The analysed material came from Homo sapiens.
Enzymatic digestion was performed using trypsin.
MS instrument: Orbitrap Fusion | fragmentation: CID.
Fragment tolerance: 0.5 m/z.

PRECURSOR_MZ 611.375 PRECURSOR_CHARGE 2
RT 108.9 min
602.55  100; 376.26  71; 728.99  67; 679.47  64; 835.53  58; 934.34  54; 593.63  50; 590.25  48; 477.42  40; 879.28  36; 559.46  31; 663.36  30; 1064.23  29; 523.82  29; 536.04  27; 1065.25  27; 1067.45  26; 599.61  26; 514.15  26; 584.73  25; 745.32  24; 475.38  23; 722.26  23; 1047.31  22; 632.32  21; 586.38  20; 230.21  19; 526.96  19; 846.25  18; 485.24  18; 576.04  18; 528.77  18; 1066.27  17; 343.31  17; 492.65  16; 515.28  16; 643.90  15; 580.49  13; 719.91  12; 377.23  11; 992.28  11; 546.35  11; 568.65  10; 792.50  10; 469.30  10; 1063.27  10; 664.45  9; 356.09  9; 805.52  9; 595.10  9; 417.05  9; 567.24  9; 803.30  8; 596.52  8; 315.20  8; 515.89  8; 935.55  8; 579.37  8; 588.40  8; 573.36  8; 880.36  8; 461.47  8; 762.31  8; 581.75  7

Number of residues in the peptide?
Number of residues: 8.

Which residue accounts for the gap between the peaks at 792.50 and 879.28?
The distance between the peaks is 86.78, which fits the residue mass of serine (S), 87.03.

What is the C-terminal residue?
It is arginine (R).

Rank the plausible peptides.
{"(tmt)-LSEYIVLR": 0.99}

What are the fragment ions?
  315.20 a1
  343.31 b1
  559.46 b3
  602.55 precursor-H2O 2+
  663.36 y5
  664.45 y5 M+1
  722.26 b4
  792.50 y6
  835.53 b5
  879.28 y7
  880.36 y7 M+1
  934.34 b6

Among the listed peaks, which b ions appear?
b1, b3, b4, b5 and b6.

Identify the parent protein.
Neuron navigator 2 (NAV2, Q8IVL1), residues 2170 to 2177.

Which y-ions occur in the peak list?
y5, y6 and y7.

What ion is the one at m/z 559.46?
Peak at m/z 559.46, assigned b3: the first 3 residues (LSE), charge 1+.